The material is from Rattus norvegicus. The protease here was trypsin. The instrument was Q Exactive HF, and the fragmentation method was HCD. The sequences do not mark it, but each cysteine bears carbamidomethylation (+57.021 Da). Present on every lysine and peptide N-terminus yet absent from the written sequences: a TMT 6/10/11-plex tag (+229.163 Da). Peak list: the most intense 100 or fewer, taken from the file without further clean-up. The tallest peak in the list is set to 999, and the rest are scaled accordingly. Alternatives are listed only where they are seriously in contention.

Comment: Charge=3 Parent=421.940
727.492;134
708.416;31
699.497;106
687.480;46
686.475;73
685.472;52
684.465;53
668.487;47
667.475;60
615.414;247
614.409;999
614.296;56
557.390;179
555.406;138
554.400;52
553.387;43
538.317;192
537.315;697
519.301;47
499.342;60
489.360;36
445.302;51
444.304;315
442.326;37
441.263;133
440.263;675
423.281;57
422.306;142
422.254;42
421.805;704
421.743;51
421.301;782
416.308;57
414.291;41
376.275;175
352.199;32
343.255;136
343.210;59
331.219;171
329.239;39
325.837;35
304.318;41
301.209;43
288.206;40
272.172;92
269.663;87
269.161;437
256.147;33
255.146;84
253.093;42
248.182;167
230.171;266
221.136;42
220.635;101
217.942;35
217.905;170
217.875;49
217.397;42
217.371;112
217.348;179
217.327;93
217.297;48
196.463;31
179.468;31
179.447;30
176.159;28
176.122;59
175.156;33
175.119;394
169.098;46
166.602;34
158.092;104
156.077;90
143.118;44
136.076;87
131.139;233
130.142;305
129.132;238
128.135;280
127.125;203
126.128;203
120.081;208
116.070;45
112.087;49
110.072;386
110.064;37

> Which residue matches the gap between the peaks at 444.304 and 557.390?
The observed gap, 113.086, agrees with the residue mass of leucine or isoleucine (L/I), 113.084.

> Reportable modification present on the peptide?
No, there is none to report.

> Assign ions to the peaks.
175.12 (y1 +R), 272.17 (y2 +P), 343.21 (y3 +A), 440.26 (y4 +P), 220.64 (y4^2), 537.32 (y5 +P), 269.16 (y5^2), 331.22 (b1 +T), 444.30 (b2 +L), 557.39 (b3 +I), 614.41 (b4 +G), 727.49 (b5 +I), 158.09 (y1-17), 255.15 (y2-17), 422.25 (y4-18), 416.31 (a2), 699.50 (a5), 169.10 (internal PA), 112.09 (immonium R-17), 230.17 (intact tag), 126.13 (reporter ion), 127.13 (reporter ion), 128.14 (reporter ion), 129.13 (reporter ion), 130.14 (reporter ion), 131.14 (reporter ion), 176.12 (y1 M+1), 221.14 (y4^2 M+1), 256.15 (y2-17 M+1), 269.66 (y5^2 M+1), 441.26 (y4 M+1), 538.32 (y5 M+1), 615.41 (b4 M+1)

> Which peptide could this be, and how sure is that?
TLIGIPPAPR, 99%

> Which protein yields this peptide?
Stress-70 protein, mitochondrial (Hspa9, P48721), residues 504 to 513.

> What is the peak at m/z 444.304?
For m/z 444.304, the assignment is b2: the first 2 residues (TL), charge 1+.

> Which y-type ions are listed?
y1, y2, y3, y4 and y5.